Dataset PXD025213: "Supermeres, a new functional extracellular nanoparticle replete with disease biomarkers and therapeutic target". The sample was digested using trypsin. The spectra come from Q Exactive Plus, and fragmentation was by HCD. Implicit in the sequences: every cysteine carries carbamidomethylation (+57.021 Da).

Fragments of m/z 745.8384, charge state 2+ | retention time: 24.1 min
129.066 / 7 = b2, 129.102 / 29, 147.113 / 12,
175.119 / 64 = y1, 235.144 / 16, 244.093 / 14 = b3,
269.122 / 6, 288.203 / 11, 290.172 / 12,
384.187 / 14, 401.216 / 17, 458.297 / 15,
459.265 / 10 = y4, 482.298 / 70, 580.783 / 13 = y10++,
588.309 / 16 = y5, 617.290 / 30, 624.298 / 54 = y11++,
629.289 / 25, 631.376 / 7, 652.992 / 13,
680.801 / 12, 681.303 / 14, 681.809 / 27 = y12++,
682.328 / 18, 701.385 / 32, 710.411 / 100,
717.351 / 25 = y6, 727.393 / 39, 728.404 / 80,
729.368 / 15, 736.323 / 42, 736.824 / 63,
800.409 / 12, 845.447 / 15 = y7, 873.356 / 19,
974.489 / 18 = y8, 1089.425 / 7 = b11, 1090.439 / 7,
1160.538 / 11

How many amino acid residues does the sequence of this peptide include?
It has 14 residues.

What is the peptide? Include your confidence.
GADSGEEKEEGINR
Match confidence: 99%

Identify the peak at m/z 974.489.
The peak at m/z 974.489 belongs to y8, i.e. the last 8 residues (EKEEGINR), charge 1+.

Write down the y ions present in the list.
y1, y4, y5, y6, y7, y8, y10, y11 and y12.